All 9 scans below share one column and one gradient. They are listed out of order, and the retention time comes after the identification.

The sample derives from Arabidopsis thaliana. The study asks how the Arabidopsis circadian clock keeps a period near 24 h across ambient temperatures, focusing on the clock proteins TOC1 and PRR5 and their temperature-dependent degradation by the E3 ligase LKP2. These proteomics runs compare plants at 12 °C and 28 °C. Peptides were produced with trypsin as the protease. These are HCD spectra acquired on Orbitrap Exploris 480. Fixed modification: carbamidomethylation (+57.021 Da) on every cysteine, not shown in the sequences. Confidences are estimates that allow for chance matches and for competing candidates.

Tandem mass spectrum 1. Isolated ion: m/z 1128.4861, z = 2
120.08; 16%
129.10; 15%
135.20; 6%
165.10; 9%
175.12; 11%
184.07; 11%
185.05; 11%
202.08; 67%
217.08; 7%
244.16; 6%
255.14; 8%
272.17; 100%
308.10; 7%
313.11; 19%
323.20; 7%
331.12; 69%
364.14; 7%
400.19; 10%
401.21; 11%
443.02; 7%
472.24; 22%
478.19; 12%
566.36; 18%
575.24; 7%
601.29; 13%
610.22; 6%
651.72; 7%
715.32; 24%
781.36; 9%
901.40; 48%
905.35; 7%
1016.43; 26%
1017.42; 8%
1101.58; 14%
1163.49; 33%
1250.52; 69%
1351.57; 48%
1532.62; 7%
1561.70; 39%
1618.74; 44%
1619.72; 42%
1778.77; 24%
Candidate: NSEFCGPLTSFDWNEAEPR
Assignment confidence: 0.99
Assigned peaks:
F immonium 120.08
y1 175.12
b2-H2O 184.07
b2-NH3 185.05
b2 202.08
internal SE 217.08
y2-NH3 255.14
y2 272.17
internal FC 308.10
b3-H2O 313.11
b3 331.12
internal SEF 364.14
y3 401.21
y4 472.24
b4 478.19
y5 601.29
y6 715.32
y13++ 781.36
y7 901.40
y8 1016.43
y9 1163.49
y10 1250.52
y11 1351.57
y13 1561.70
y15 1778.77
Retention time: 80.8 min

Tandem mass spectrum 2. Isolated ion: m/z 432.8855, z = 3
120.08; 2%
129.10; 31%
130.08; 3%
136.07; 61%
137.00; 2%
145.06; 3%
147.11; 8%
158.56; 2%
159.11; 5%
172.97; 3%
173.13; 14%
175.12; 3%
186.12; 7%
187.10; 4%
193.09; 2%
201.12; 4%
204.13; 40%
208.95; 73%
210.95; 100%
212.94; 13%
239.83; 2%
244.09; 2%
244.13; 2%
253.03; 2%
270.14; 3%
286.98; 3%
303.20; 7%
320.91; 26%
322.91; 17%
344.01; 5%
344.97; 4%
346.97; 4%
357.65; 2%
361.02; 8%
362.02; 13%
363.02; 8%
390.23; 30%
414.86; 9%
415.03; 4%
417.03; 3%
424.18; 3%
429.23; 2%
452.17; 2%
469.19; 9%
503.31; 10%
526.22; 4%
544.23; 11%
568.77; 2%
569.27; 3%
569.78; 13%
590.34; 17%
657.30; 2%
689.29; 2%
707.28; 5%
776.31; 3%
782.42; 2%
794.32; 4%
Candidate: KNEDGYSLSVGK
Assignment confidence: 0.99
Assigned peaks:
y1-H2O 129.10
y1-NH3 130.08
Y immonium 136.07
y1 147.11
y2-H2O 186.12
y2-NH3 187.10
y2 204.13
internal SVG 244.13
y3 303.20
y4 390.23
b4-H2O 469.19
y5 503.31
b5-H2O 526.22
b5 544.23
y6 590.34
b7-H2O 776.31
b7 794.32
Retention time: 24.2 min

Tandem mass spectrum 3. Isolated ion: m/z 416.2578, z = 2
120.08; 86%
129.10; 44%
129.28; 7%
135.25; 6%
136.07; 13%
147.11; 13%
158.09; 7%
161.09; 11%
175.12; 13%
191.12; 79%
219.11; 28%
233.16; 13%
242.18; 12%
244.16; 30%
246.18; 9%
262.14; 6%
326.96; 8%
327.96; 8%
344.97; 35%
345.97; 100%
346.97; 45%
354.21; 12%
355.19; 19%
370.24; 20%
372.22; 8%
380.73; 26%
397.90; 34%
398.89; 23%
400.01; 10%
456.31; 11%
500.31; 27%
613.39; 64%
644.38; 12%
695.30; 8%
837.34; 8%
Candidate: AFLKQPK
Assignment confidence: 0.99
Assigned peaks:
F immonium 120.08
y1-H2O 129.10
y1 147.11
a2 191.12
b2 219.11
internal LK 242.18
y2 244.16
y3-H2O 354.21
y3-NH3 355.19
internal LKQ 370.24
y3 372.22
y6++ 380.73
y4 500.31
y5 613.39
Retention time: 12.0 min

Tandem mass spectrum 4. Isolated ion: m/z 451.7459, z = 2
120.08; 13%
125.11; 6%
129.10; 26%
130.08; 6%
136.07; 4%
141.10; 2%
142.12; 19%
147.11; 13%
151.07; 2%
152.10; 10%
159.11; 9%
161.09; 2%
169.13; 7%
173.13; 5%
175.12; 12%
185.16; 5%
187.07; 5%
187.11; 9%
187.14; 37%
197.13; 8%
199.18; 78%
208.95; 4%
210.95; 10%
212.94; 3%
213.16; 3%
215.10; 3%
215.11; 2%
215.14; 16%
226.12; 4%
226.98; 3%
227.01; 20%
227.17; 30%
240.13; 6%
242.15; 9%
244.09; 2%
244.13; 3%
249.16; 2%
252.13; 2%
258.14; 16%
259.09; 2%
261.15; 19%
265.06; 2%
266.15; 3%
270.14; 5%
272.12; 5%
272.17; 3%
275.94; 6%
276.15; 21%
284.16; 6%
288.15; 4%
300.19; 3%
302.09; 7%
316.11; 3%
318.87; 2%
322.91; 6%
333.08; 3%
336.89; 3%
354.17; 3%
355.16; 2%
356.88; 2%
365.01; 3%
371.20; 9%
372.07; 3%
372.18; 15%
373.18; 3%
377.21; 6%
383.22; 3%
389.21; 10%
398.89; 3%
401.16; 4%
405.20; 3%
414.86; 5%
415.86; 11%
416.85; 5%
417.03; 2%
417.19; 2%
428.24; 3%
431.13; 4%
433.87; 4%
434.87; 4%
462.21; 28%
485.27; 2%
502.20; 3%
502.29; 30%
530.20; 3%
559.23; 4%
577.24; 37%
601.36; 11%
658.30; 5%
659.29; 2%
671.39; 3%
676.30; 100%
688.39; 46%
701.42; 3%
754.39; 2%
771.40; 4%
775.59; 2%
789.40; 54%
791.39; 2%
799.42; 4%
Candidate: ILVDGEEK
Assignment confidence: 0.99
Assigned peaks:
y1-H2O 129.10
y1-NH3 130.08
y1 147.11
internal LV-CO 185.16
internal GE 187.07
internal VD-CO 187.11
a2 199.18
internal LV 213.16
internal VD 215.10
b2 227.17
y2-H2O 258.14
internal EE 259.09
internal VDG 272.12
y2 276.15
internal DGE 302.09
internal GEE 316.11
internal VDGE 401.16
y3 405.20
internal DGEE 431.13
y4 462.21
y5-H2O 559.23
y5 577.24
y6-H2O 658.30
y6 676.30
Retention time: 21.4 min

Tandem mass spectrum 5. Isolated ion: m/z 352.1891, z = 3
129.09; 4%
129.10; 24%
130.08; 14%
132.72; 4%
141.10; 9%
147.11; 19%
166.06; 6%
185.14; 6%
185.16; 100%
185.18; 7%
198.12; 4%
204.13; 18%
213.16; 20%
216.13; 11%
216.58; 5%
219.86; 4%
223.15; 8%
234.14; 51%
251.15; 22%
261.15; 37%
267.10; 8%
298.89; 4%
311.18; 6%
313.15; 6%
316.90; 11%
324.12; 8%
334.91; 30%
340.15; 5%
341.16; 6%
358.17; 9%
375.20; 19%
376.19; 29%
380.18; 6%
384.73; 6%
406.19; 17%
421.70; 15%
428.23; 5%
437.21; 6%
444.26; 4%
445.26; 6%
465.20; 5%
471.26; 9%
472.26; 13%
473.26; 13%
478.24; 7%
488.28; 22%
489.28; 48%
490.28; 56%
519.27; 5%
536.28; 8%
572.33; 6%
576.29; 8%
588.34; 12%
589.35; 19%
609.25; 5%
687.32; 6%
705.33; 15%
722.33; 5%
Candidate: VLHEGLGDSK
Assignment confidence: 0.99
Assigned peaks:
y1-H2O 129.10
y1-NH3 130.08
y1 147.11
a2 185.16
b2 213.16
y2-H2O 216.13
y2 234.14
internal HEG 324.12
internal LHE 380.18
y4 406.19
y8++ 421.70
internal LHEG 437.21
y9++ 478.24
y5 519.27
b5 536.28
y6 576.29
y7-H2O 687.32
y7 705.33
Retention time: 11.2 min

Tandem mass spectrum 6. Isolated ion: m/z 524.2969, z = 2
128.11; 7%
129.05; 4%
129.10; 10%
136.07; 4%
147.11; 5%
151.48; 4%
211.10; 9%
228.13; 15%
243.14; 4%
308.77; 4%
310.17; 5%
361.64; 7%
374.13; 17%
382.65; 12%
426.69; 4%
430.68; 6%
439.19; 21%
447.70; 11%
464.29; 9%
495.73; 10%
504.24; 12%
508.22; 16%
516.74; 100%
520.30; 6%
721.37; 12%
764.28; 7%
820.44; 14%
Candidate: VQVGGSPLYK
Assignment confidence: 0.99
Assigned peaks:
y1-H2O 129.10
Y immonium 136.07
y1 147.11
b2-NH3 211.10
b2 228.13
y2 310.17
y4 520.30
y7 721.37
y8 820.44
Retention time: 32.8 min

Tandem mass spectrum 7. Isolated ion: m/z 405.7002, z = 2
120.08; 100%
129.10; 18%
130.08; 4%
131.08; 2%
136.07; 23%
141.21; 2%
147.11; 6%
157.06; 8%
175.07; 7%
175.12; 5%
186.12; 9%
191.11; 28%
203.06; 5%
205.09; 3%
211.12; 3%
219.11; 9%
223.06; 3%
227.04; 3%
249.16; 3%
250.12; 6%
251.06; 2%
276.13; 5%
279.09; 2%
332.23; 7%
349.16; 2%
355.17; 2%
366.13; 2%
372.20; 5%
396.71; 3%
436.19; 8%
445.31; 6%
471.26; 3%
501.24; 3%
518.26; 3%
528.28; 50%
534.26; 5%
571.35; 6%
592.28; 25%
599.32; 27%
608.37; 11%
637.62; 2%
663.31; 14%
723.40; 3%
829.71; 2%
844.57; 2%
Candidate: FAGVNM[Oxidation]R
Assignment confidence: 0.95
Assigned peaks:
F immonium 120.08
y1 175.12
a2 191.11
b2 219.11
b3 276.13
y3-CH4SO 372.20
y3 436.19
y4-CH4SO 471.26
y5-CH4SO 528.28
y5 592.28
y6-CH4SO 599.32
y6 663.31
Retention time: 12.5 min

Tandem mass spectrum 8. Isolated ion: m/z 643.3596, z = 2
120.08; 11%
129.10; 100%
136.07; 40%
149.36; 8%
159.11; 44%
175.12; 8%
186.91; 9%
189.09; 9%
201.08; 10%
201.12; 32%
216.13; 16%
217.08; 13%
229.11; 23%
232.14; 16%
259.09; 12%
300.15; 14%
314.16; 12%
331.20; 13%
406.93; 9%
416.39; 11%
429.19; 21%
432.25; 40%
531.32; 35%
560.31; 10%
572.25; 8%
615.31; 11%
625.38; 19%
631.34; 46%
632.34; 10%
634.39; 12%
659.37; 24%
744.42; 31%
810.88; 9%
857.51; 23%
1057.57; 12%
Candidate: DLAELIAAGREK
Assignment confidence: 0.99
Assigned peaks:
y1-H2O 129.10
a2 201.12
b2 229.11
b3 300.15
internal LAE 314.16
b4 429.19
y3 432.25
y5 560.31
y6 631.34
y7 744.42
y8 857.51
Retention time: 56.2 min

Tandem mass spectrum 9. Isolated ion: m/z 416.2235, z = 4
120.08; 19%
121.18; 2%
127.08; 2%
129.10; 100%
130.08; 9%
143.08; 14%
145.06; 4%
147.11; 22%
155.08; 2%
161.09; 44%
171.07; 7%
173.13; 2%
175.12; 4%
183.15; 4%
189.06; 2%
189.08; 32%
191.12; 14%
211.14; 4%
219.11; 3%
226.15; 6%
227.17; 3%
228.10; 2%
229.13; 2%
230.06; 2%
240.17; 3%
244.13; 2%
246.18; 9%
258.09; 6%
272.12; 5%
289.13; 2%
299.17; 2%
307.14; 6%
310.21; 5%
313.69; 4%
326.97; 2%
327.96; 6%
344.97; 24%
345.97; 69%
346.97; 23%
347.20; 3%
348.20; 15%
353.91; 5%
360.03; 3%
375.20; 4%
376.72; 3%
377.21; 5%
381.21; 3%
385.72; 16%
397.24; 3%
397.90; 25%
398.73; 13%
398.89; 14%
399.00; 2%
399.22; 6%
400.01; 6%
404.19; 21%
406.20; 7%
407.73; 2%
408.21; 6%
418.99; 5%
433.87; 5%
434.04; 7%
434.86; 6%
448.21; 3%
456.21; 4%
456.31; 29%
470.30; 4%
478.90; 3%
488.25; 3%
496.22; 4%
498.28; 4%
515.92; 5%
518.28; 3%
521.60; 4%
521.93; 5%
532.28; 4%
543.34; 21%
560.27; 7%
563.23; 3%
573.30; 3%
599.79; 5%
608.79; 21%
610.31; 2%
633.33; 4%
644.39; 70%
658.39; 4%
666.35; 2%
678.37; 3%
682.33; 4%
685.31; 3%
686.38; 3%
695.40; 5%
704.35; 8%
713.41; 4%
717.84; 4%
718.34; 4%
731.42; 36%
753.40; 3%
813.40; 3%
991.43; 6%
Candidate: VKAFPKDDQTKPCK
Assignment confidence: 0.99
Assigned peaks:
F immonium 120.08
y1-H2O 129.10
y1-NH3 130.08
y1 147.11
b2-NH3 211.14
y2-H2O 289.13
y2 307.14
y3 404.19
y10+++ 406.20
y12+++ 478.90
y8++ 496.22
y13+++ 521.60
y13+++ 13C 521.93
y4 532.28
y9++ 560.27
y10-H2O++ 599.79
y10++ 608.79
y5 633.33
y11++ 682.33
y12++ 717.84
y12++ 13C 718.34
y8 991.43
Retention time: 11.4 min